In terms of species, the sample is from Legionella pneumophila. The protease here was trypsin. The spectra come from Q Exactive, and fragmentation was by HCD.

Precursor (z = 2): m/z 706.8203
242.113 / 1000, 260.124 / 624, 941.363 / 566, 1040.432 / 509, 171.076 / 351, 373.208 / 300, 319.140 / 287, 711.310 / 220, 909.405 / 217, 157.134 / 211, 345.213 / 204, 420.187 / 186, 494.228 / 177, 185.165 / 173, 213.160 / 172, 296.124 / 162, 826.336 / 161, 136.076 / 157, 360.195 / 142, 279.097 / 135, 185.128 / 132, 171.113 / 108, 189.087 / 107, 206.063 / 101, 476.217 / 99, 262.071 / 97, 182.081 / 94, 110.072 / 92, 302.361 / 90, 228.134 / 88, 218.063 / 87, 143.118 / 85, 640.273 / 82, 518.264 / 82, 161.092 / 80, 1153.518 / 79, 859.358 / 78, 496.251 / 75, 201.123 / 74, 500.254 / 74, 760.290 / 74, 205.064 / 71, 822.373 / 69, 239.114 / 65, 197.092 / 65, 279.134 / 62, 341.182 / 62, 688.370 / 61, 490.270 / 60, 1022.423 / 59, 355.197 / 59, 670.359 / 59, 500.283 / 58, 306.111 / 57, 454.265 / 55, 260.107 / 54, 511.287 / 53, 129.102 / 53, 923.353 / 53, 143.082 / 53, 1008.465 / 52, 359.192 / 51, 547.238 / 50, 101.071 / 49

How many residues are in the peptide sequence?
The peptide has 13 residues.

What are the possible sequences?
STAIVDDAGYTHY
Conf.: 99%

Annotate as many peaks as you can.
  182.081 y1
  319.140 y2
  420.187 y3
  640.273 y5
  711.310 y6
  826.336 y7
  941.363 y8
  1040.432 y9
  1153.518 y10
  189.087 b2
  260.124 b3
  373.208 b4
  923.353 y8-H2O
  1022.423 y9-H2O
  171.076 b2-H2O
  242.113 b3-H2O
  355.197 b4-H2O
  454.265 b5-H2O
  161.092 a2
  345.213 a4
  157.134 int(AI-CO)
  185.128 int(AI)
  185.165 int(IV-CO)
  213.160 int(IV)
  239.114 int(TH)
  110.072 imm H
  136.076 imm Y

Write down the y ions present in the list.
y1, y2, y3, y5, y6, y7, y8, y9 and y10.

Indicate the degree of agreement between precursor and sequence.
m/z (calc) = 706.8201; error = +0.3 ppm.

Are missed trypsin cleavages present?
There are none.